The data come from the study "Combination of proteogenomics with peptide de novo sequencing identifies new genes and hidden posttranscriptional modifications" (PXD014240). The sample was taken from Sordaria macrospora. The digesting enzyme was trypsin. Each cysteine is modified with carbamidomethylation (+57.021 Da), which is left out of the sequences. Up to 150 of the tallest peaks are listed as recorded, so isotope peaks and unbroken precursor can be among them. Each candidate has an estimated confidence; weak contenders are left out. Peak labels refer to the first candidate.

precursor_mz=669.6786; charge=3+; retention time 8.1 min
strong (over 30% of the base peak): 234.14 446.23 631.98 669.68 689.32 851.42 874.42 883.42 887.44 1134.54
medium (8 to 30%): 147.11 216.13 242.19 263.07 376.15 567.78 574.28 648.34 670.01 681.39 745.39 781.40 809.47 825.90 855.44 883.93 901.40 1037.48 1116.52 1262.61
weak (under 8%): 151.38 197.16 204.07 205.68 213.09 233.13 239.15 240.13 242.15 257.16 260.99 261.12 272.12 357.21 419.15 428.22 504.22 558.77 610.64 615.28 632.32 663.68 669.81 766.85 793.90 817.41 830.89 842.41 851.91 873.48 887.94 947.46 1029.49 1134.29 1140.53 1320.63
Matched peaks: 147.11 is y1+, 213.09 is internal PD, 216.13 is y2-H2O+, 233.13 is internal PY-CO, 234.14 is y2+, 242.19 is b2+, 257.16 is internal QK, 261.12 is internal PY, 263.07 is internal DM[+15.9949], 357.21 is b3+, 376.15 is internal DM[+15.9949]L, 428.22 is y4-H2O+, 446.23 is y4+, 558.77 is y11-H2O++, 567.78 is y11++, 574.28 is y6+, 631.98 is y17+++, 632.32 is y17+++ M+1, 648.34 is precursor-CH4SO+++, 663.68 is precursor-H2O+++, 669.68 is precursor+++, 670.01 is precursor+++ M+1, 681.39 is b6-CH4SO+, 745.39 is b6+, 781.40 is b14++, 817.41 is y8+, 825.90 is y15++, 851.42 is y16-CH4SO++, 873.48 is b7+, 874.42 is y9+, 883.42 is y16++, 883.93 is y16++ M+1, 887.44 is b16++, 887.94 is b16++ M+1, 947.46 is y17++, 1037.48 is y10+, 1116.52 is y11-H2O+, 1134.54 is y11+
Proposed peptide: IKDM[+15.9949]LQKPYGKDGAPDSK (almost certain, 99%)
Formula: C87H143N23O29S; Bond coverage: 12 of 17; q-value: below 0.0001